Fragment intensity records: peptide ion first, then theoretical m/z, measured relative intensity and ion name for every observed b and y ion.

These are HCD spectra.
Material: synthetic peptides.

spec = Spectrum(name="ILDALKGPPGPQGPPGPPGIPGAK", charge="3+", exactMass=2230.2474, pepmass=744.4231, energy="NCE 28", mz=[147.113,218.150,227.175,275.171,320.195,342.202,368.721,372.224,397.232,404.750,413.239,445.758,453.276,481.787,494.285,522.795,526.324,530.313,542.330,586.825,594.343,622.854,635.351,639.382,654.419,663.862,671.380,711.440,712.388,719.906,736.435,748.417,760.915,789.425,793.457,808.493,845.470,853.473,873.981,890.509,905.545,910.015,930.523,945.533,962.567,987.562,1003.047,1044.584,1059.589,1172.642,1187.678,1244.700,1269.695,1326.716,1341.753,1423.769,1495.827,1520.822,1577.844], intensity=[3,2,27,2,1,15,8,68,1,1,23,9,1,2,100,19,12,1,1,1,3,10,8,4,3,1,1,5,4,1,15,1,8,10,7,2,1,8,1,24,1,4,1,4,9,14,20,11,4,1,7,11,1,1,1,1,1,1,1], ion=["y1","y2","b2","y3","y7^2+","b3","y8^2+","y4","y9^2+","b8^2+","b4","y10^2+","b9^2+","b10^2+","y11^2+","y12^2+","b5","b11^2+","y6","y13^2+","b12^2+","b13^2+","y14^2+","y7","b6","y15^2+","b14^2+","b7","y16^2+","b15^2+","y8","b16^2+","y17^2+","y18^2+","y9","b8","b18^2+","y19^2+","b19^2+","y10","b9","y20^2+","b20^2+","y21^2+","b10","y11","y22^2+","y12","y23^2+","y13","b12","b13","y14","y15","b14","y16","b16","y17","y18"])

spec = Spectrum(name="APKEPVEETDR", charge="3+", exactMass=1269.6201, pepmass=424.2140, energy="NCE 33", mz=[169.097,175.119,290.146,297.192,391.194,426.235,520.236,523.287,600.299,622.356,649.279,748.347,845.400,974.443], intensity=[10,49,19,14,52,33,67,32,9,11,100,8,35,12], ion=["b2","y1","y2","b3","y3","b4","y4","b5","y10^2+","b6","y5","y6","y7","y8"])

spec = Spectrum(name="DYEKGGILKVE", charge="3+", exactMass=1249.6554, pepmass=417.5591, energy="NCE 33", mz=[148.060,244.658,247.129,279.098,301.200,325.643,375.224,408.140,422.269,486.790,488.308,593.257,601.392,650.278,658.413,715.435,763.362,843.530], intensity=[59,14,64,17,2,1,100,5,32,13,90,2,4,24,4,30,2,4], ion=["y1","y4^2+","y2","b2","y5^2+","b6^2+","y3","b3","y8^2+","y9^2+","y4","b5","y5","b6","y6","y7","b7","y8"])

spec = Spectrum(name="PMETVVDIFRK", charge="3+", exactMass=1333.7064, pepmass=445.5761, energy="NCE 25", mz=[147.113,225.645,229.101,282.187,303.214,339.700,358.143,389.235,438.769,450.282,459.191,489.293,553.814,558.259,563.366,594.808,619.334,657.328,678.393,772.355,777.462,876.530,977.578,1106.620], intensity=[4,3,17,54,5,24,26,34,6,58,39,16,61,56,33,3,72,6,100,23,24,4,5,1], ion=["y1","y3^2+","b2","y4^2+","y2","y5^2+","b3","y6^2+","y7^2+","y3","b4","y8^2+","y9^2+","b5","y4","b10^2+","y10^2+","b6","y5","b7","y6","y7","y8","y9"])

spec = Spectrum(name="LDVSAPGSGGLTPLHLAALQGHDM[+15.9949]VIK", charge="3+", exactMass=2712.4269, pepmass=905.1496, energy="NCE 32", mz=[147.113,229.118,260.197,311.167,328.187,359.265,415.219,486.256,506.301,599.816,621.328,724.888,758.387,781.430,815.408,829.956,880.480,937.022,943.467,965.533,994.043,1037.559,1056.551,1066.070,1114.596,1127.588,1150.115,1193.631,1198.625,1311.709,1448.768,1658.905,1759.952], intensity=[5,39,4,1,13,2,11,13,12,2,7,5,3,4,14,11,13,3,7,7,11,9,7,17,100,10,5,8,16,8,7,9,2], ion=["y1","b2","y2","y5^2+","b3","y3","b4","b5","y4","y11^2+","y5","y13^2+","y6","y14^2+","y7","y15^2+","y16^2+","y17^2+","y8","y18^2+","y19^2+","y20^2+","y9","y21^2+","y22^2+","y10","y23^2+","y24^2+","y11","y12","y13","y15","y16"])

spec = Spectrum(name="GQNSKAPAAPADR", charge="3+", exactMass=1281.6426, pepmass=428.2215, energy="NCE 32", mz=[175.119,186.087,229.622,265.140,290.146,300.130,342.177,349.185,361.183,377.696,387.162,448.751,458.236,492.267,515.257,529.273,549.289,586.294,600.310,613.318,683.347,697.363,754.384,768.400,825.421,896.495], intensity=[23,15,55,2,6,2,3,7,28,1,3,1,100,1,3,19,3,15,14,1,1,39,12,13,4,1], ion=["y1","b2","y4^2+","y5^2+","y2","b3","b7^2+","y7^2+","y3","b8^2+","b4","y9^2+","y4","y10^2+","b5","y5","y11^2+","b6","y6","y12^2+","b7","y7","b8","y8","b9","y9"])

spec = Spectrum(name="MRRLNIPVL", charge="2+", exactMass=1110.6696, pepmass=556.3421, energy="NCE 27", mz=[132.102,288.149,328.223,336.192,392.734,441.261,444.250,490.795,671.377,784.461,824.535], intensity=[10,6,97,12,43,23,13,100,7,16,15], ion=["y1","b2","y3","b5^2+","b6^2+","b7^2+","b3","b8^2+","b5","b6","y7"])

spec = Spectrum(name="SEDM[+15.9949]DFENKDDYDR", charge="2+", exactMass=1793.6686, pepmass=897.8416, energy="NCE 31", mz=[175.119,217.082,290.146,332.109,453.209,479.144,568.236,594.171,601.260,658.773,683.263,732.291,741.240,789.804,811.358,854.326,925.401,1054.444,1201.512,1227.447,1316.539,1342.474], intensity=[83,24,10,49,82,12,62,26,35,12,65,56,7,100,38,7,82,75,56,9,26,21], ion=["y1","b2","y2","b3","y3","b4","y4","b5","y9^2+","y10^2+","y5","y11^2+","b6","y12^2+","y6","y13^2+","y7","y8","y9","b10","y10","b11"])

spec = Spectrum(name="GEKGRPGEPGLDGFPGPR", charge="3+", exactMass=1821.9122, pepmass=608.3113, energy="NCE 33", mz=[175.119,187.071,213.627,264.648,272.172,287.161,313.174,315.166,329.193,341.685,372.188,406.206,426.246,454.733,458.238,483.244,506.764,528.289,539.786,573.314,597.299,599.796,625.342,625.810,630.336,648.323,682.363,699.344,726.373,745.363,754.884,776.381,811.406,818.931,858.447,915.468,965.480,1012.521,1078.564,1193.591,1198.585,1250.612,1295.638,1397.681], intensity=[9,12,20,2,7,2,4,2,13,2,2,16,100,7,2,20,32,13,12,12,13,4,14,12,89,6,5,9,5,88,78,3,54,53,20,33,23,26,4,2,2,7,5,3], ion=["y1","b2","y4^2+","b5^2+","y2","y5^2+","b6^2+","b3","y3","b7^2+","b4","b8^2+","y4","b9^2+","y9^2+","b10^2+","y10^2+","b5","b11^2+","y5","b12^2+","y12^2+","b6","b13^2+","y6","y13^2+","b7","b14^2+","y14^2+","y7","y15^2+","b16^2+","b8","y16^2+","y8","y9","b10","y10","b11","b12","y12","b13","y13","b14"])